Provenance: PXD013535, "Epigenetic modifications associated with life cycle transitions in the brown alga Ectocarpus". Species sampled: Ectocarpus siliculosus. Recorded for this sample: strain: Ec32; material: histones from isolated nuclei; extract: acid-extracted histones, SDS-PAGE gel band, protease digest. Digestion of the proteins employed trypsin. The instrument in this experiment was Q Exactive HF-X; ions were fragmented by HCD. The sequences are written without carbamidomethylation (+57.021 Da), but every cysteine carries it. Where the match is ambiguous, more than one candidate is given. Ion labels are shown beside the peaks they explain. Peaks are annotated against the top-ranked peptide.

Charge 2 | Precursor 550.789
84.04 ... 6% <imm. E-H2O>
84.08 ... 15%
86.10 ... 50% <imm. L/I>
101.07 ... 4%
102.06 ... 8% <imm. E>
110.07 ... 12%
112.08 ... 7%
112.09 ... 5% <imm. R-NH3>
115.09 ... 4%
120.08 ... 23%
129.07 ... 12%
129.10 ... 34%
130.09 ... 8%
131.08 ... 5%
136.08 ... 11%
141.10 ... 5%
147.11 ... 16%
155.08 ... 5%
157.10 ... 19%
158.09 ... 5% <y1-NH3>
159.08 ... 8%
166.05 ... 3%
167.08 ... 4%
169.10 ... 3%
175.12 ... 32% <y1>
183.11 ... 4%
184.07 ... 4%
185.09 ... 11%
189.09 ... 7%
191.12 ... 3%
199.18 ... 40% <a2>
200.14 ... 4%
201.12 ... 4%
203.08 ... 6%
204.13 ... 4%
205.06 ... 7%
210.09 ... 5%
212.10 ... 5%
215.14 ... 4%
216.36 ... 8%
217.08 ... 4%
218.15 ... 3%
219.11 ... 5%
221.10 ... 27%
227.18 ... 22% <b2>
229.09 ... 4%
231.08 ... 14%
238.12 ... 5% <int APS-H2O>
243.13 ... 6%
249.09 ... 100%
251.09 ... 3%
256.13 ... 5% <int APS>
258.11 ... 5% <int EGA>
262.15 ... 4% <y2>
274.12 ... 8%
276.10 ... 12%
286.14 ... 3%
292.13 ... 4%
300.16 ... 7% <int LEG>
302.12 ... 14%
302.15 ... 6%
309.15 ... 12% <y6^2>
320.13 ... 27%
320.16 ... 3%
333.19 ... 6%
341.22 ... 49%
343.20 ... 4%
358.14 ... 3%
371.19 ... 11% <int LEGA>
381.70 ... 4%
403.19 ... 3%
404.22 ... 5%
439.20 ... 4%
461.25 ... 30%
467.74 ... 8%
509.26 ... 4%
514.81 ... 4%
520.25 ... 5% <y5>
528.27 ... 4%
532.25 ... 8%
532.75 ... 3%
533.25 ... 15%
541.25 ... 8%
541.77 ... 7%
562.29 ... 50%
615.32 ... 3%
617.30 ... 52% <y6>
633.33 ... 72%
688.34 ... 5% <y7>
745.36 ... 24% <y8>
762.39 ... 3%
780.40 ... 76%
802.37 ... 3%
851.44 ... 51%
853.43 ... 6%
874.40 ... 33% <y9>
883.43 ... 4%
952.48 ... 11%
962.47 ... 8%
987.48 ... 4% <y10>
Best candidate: ILEGAPSGNSR, probability 0.99
Theoretical neutral mass: 1099.5622 Da | Share of listed intensity explained: 26% | Cleavages seen: 8 of 10 | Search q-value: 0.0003 | Protein: CCR4-NOT transcription complex subunit 1 (Esi_0401_0024, D8LMN2) | Position in protein: 168-178 | Species: Ectocarpus siliculosus | Residues the ladder does not order: S7-N9